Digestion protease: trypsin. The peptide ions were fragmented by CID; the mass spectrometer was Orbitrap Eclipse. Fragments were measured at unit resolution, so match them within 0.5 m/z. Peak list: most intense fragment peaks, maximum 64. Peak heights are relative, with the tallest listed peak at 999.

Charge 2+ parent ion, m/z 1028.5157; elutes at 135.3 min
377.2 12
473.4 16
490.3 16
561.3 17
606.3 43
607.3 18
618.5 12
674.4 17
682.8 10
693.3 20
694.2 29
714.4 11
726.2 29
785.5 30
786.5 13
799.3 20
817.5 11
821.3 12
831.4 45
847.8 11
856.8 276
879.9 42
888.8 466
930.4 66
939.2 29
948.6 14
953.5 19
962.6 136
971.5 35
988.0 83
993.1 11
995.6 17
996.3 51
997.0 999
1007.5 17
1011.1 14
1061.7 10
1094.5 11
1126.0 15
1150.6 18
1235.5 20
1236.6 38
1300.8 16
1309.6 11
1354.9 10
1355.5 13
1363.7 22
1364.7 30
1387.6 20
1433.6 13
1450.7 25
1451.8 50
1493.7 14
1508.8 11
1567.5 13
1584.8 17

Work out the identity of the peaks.
y5 606.3 | y6 693.3 | b10 1363.7 | b11 1450.7 | b14++ 888.8 | y12-H2O 1364.7 | y5 isotope 607.3

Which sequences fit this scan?
[+229.1629]-FLALM[+15.9949]REEGASPLDFD - very high, 99%

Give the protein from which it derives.
Vesicle-fusing ATPase (Nsf, P46460), residues 729 to 744.